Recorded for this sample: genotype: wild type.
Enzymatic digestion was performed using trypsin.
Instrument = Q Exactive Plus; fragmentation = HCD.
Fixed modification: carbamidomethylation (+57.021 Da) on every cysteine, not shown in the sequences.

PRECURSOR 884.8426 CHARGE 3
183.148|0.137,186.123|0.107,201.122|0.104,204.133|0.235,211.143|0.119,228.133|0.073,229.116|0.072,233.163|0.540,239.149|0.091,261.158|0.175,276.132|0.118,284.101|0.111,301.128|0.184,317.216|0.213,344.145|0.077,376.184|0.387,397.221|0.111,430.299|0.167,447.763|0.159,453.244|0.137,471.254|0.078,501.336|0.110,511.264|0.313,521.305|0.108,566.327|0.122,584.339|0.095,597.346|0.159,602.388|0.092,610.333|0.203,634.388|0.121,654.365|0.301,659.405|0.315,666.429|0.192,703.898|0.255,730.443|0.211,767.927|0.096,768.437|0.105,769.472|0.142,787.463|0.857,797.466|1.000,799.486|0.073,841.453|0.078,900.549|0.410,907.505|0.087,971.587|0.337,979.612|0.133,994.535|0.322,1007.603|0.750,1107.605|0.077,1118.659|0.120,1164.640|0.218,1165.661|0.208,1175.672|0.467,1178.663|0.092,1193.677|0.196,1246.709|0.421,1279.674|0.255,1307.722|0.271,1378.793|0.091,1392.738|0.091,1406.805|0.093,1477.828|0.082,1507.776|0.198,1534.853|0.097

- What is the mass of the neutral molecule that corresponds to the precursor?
  By the relation M = (m/z − 1.00728) × 3, M is 2651.506 Da.

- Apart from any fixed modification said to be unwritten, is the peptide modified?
  Negative.

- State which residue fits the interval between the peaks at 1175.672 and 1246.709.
  The gap comes to 71.037. The residue that fits is alanine (A), residue mass 71.037.

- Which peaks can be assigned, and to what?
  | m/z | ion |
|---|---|
| 204.133 | y2 +GK |
| 317.216 | y3 +L |
| 430.299 | y4 +L |
| 501.336 | y5 +A |
| 602.388 | y6 +T |
| 659.405 | y7 +G |
| 730.443 | y8 +A |
| 787.463 | y9 +G |
| 900.549 | y10 +L |
| 971.587 | y11 +A |
| 1118.659 | y12 +F |
| 1175.672 | y13 +G |
| 1246.709 | y14 +A |
| 666.429 | b6 |
| 797.466 | b7 +M |
| 447.763 | b8(2+) +P |
| 1007.603 | b9 +L |
| 1193.677 | b10 +W |
| 597.346 | b10(2+) |
| 1307.722 | b11 +N |
| 654.365 | b11(2+) |
| 703.898 | b12(2+) +V |
| 1477.828 | b13 +A |
| 1534.853 | b14 +G |
| 767.927 | b14(2+) |
| 841.453 | b15(2+) +F |
| 186.123 | y2-H2O |
| 239.149 | b2-NH3 |
| 769.472 | a7 |
| 979.612 | a9 |
| 183.148 | internal PL-CO |
| 201.122 | internal TV |
| 211.143 | internal PL |
| 228.133 | internal VAG |
| 276.132 | internal AGF |
| 301.128 | internal WN |
| 397.221 | internal PLW |
| 511.264 | internal PLWN |
| 610.333 | internal PLWNV |

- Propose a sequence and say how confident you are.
  VRPTVLMPLWNVAGFALGAGTALLGK
Certainty: 99%
Other contenders: nothing close

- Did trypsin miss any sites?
  The peptide contains none.

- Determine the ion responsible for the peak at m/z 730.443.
  m/z: 730.443 | Ion: y8 | Description: the last 8 residues (AGTALLGK), charge 1+

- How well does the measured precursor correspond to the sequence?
  Calculated m/z 884.8401 implies an error of +2.8 ppm.